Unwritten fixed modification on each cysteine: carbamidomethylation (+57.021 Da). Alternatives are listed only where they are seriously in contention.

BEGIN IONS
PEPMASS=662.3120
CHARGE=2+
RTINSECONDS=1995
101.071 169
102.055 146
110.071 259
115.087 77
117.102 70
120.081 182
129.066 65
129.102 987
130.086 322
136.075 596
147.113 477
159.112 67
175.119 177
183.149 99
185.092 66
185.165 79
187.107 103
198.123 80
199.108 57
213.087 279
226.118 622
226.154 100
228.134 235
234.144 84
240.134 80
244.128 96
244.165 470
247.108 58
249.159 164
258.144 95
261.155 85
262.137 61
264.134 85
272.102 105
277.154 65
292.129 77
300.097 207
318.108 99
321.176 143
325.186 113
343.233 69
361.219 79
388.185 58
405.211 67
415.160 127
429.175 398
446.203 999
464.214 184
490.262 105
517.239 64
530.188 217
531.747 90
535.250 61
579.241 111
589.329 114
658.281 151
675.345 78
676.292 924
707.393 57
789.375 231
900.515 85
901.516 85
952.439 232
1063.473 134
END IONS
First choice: GSVQYLPDW[Oxidation]DK, probability 90%
Formula: C60H86N14O20
Calculated mass: 1322.6143 Da
Error: -3.6 ppm
Explained intensity: 67%
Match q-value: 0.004
Neutral mass: 1322.609 Da
Residues whose order the peaks leave open: G1-V3
Fragment matches: 147.11 -> y1; 262.14 -> y2; 464.21 -> y3; 579.24 -> y4; 676.29 -> y5; 789.38 -> y6; 952.44 -> y7; 244.13 -> b3; 535.25 -> b5; 129.10 -> y1-H2O; 130.09 -> y1-NH3; 446.20 -> y3-H2O; 658.28 -> y5-H2O; 1063.47 -> y8-NH3; 531.75 -> y8-H2O++; 226.12 -> b3-H2O; 517.24 -> b5-H2O; 159.11 -> SV-CO internal; 185.09 -> PD-CO internal; 187.11 -> SV internal; 213.09 -> PD internal; 228.13 -> VQ internal; 249.16 -> YL-CO internal; 264.13 -> QY-CO internal; 277.15 -> YL internal; 292.13 -> QY internal; 318.11 -> DW[Oxidation] internal; 405.21 -> QYL internal; 415.16 -> PDW[Oxidation] internal; 530.19 -> PDW[Oxidation]D internal; 101.07 -> imm(Q); 136.08 -> imm(Y)

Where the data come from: Cleaved with trypsin. Data acquired on Q Exactive HF-X.